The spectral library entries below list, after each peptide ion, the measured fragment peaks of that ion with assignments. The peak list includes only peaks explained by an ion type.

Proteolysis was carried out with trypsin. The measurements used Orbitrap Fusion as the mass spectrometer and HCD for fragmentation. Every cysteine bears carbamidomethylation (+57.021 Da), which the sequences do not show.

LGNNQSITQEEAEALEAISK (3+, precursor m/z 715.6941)
1) {129.10, 48} y1-H2O
2) {130.09, 22} y1-NH3
3) {147.11, 44} y1
4) {234.15, 85} y2
5) {314.17, 25} internal-EAL
6) {347.23, 25} y3
7) {385.21, 23} internal-AEAL
8) {418.27, 48} y4
9) {527.26, 42} b5
10) {547.31, 66} y5
11) {597.26, 22} b6-NH3
12) {660.39, 75} y6
13) {709.37, 41} b7-H2O
14) {710.35, 28} b7-NH3
15) {727.37, 33} b7
16) {731.43, 100} y7
17) {810.40, 19} b8-H2O
18) {860.47, 80} y8
19) {931.51, 71} y9
20) {1060.55, 55} y10
21) {1085.53, 25} b10
22) {1189.59, 37} y11
23) {1214.56, 19} b11
Estimated confidence: near certain

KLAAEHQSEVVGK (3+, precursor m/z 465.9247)
1) {129.10, 100} y1-H2O
2) {130.09, 25} y1-NH3
3) {147.11, 40} y1
4) {186.12, 33} y2-H2O
5) {204.13, 50} y2
6) {242.19, 5} b2
7) {303.20, 18} y3
8) {317.17, 7} b6-NH3++
9) {364.70, 8} y7-H2O++
10) {402.27, 8} y4
11) {423.22, 9} y12+++
12) {442.23, 8} y8++
13) {460.25, 11} precursor-NH3+++
14) {488.75, 8} b9-H2O++
15) {497.75, 21} b9++
16) {531.31, 6} y5
17) {542.27, 8} y10++
18) {547.28, 7} b10++
19) {569.28, 6} y11-NH3++
20) {577.79, 31} y11++
21) {618.34, 14} y6
22) {625.33, 6} b12++
23) {634.34, 24} y12++
24) {729.38, 7} y7-NH3
25) {746.40, 13} y7
Estimated confidence: near certain